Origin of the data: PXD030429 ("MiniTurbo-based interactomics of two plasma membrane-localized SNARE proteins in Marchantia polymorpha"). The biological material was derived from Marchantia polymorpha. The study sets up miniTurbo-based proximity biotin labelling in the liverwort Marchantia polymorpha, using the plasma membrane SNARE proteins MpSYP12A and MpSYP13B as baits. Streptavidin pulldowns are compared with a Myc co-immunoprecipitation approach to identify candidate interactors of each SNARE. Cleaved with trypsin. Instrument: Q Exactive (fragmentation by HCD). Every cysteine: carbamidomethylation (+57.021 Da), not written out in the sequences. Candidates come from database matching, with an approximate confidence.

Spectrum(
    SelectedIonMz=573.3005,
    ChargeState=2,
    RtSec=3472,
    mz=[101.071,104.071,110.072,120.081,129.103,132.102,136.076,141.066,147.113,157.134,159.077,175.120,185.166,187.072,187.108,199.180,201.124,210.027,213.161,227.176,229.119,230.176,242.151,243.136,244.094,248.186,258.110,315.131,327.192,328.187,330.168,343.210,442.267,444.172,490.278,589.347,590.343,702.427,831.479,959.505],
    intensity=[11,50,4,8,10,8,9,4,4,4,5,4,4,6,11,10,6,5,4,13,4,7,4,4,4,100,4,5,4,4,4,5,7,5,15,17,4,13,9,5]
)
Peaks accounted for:
| m/z | ion |
|---|---|
| 187.108 | y2 +PA |
| 343.210 | y3 +R |
| 490.278 | y4 +F |
| 589.347 | y5 +V |
| 702.427 | y6 +L |
| 831.479 | y7 +E |
| 187.072 | b2 +AD |
| 315.131 | b3 +Q |
| 444.172 | b4 +E |
| 959.505 | b8 |
| 159.077 | a2 |
| 101.071 | immonium Q |
| 120.081 | immonium F |
Putative IDs:
1) ADQELVFRPA, confident, 99%
Mods: none; Formula: C51H80N14O16; Calculated mass: 1144.5877 Da; Precursor error: -1.1 ppm; Explained intensity: 28%; Bonds covered: 7 of 9; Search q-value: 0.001; Observed mass: 1144.586 Da; Order not shown by the fragments: A1-D2, P9-A10